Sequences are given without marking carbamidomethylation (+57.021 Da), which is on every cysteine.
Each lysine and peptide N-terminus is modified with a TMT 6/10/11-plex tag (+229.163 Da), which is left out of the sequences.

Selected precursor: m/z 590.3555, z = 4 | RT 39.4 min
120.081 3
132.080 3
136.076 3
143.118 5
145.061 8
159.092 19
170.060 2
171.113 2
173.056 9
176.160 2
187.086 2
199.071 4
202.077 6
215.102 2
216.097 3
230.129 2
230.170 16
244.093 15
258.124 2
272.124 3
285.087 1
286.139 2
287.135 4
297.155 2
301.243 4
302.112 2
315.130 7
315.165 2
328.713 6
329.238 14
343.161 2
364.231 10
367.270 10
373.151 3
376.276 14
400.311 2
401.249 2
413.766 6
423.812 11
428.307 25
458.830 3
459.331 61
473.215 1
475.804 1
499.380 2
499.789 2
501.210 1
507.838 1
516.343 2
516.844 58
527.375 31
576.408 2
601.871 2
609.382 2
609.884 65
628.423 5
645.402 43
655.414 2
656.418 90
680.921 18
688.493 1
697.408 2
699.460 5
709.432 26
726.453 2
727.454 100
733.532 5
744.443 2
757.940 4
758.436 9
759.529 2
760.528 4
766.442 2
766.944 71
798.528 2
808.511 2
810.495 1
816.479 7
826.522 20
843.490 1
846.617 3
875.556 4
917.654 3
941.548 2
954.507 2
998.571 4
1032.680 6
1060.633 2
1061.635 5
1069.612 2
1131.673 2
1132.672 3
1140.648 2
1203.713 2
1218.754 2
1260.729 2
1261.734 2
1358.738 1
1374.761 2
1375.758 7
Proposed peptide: VVVEAVN[Deamidated]GAAWDALKK (prob. 0.99)
Modifications: deamidation on N7
Error: +0.1 ppm
Share of listed intensity explained: 86%
Bond coverage: 15 of 15
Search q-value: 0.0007
Neutral mass: 2357.393 Da
Order taken from the database: none
Peaks accounted for:
mz,ion
143.118,AV-CO internal
145.061,N[Deamidated]G-CO internal
159.092,immonium W
171.113,AV internal
173.056,N[Deamidated]G internal
215.102,VN[Deamidated] internal
230.129,AW-CO internal
230.170,tag ion
244.093,N[Deamidated]GA internal
258.124,AW internal
272.124,VN[Deamidated]G internal
286.139,AVN[Deamidated] internal
301.243,a1
302.112,WD internal
315.130,N[Deamidated]GAA internal
329.238,b1
343.161,AVN[Deamidated]G internal
367.270,y2²⁺
373.151,AWD internal
376.276,y1
400.311,a2
423.812,y3²⁺
428.307,b2
459.331,y4²⁺
499.380,a3
507.838,y5-H2O²⁺
516.844,y5²⁺
527.375,b3
609.884,y6²⁺
628.423,a4
645.402,y7²⁺
656.418,b4
680.921,y8²⁺
699.460,a5
709.432,y9²⁺
727.454,b5
733.532,y2
757.940,y10-H2O²⁺
758.436,y10-NH3²⁺
766.944,y10²⁺
798.528,a6
808.511,b6-H2O
816.479,y11²⁺
826.522,b6
843.490,y12-NH3²⁺
846.617,y3
917.654,y4
941.548,b7
998.571,b8
1032.680,y5
1069.612,b9
1140.648,b10
1218.754,y6

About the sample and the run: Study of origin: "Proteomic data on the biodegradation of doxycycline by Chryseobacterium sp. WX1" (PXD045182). The sample under study is from Chryseobacterium sp. P567. Conditions of this sample: strain: WX1; material: cells; time: 24 h; medium: doxycycline degradation medium. Proteins were digested with trypsin. The mass spectrometer used was Orbitrap Exploris 480, with HCD as the fragmentation method.